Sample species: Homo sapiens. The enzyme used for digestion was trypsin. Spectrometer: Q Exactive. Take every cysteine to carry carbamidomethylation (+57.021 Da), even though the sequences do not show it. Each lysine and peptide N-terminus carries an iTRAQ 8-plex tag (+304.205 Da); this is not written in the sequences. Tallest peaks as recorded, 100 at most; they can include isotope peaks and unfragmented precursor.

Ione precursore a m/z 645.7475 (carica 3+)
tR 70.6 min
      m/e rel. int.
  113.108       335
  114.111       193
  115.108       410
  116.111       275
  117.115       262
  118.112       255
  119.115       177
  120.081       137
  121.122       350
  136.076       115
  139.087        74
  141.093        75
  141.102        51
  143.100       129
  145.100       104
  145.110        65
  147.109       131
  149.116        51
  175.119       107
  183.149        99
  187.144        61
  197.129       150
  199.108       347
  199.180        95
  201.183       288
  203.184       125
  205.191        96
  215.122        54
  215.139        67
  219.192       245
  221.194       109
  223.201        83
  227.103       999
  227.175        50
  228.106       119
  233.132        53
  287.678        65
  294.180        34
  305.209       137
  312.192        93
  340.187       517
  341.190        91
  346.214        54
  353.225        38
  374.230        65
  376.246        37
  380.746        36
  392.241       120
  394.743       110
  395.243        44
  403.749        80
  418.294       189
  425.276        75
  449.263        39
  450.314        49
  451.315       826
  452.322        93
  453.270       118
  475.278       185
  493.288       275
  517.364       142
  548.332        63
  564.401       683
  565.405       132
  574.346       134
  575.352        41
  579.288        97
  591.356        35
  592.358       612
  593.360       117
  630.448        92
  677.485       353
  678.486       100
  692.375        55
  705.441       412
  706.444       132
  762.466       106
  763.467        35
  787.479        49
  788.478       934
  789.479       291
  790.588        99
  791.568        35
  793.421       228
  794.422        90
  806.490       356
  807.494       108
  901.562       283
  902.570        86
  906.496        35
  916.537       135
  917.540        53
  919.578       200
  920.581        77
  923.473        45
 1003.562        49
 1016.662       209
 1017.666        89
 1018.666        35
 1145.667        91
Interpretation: STVLTIPEIIIK
Match probability: 99%
Alternative assignments: nothing close
Formula: C76[13C]14H159N19[15N]2O24; Calculated mass: 1934.2277 Da; Precursor mass error: -3.6 ppm; Share of listed intensity explained: 73%; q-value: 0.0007; Organism: Homo sapiens; Measured neutral mass: 1934.221 Da
Ion assignments:
tag reporter	113.108
tag reporter	114.111
tag reporter	115.108
tag reporter	116.111
tag reporter	117.115
tag reporter	118.112
tag reporter	119.115
tag reporter	121.122
int LT-CO	187.144
int LT-H2O	197.129
int PE-CO	199.108
int II-CO	199.180
int LT	215.139
int PE	227.103
int II	227.175
int PE isotope	228.106
int TIP-H2O	294.180
whole tag	305.209
int TIP	312.192
int IPE	340.187
int IPE isotope	341.190
b1	392.241
int LTIP	425.276
y1	451.315
y1 isotope	452.322
int IPEI	453.270
b2-H2O	475.278
b2	493.288
y2	564.401
y2 isotope	565.405
b3-H2O	574.346
b3-H2O isotope	575.352
b3	592.358
b3 isotope	593.360
y3	677.485
y3 isotope	678.486
b4	705.441
b4 isotope	706.444
b5-H2O	788.478
b5-H2O isotope	789.479
b5	806.490
b5 isotope	807.494
b6-H2O	901.562
b6-H2O isotope	902.570
b6	919.578
b6 isotope	920.581
y6	1016.662
y6 isotope	1017.666
y6 2nd isotope	1018.666
b8	1145.667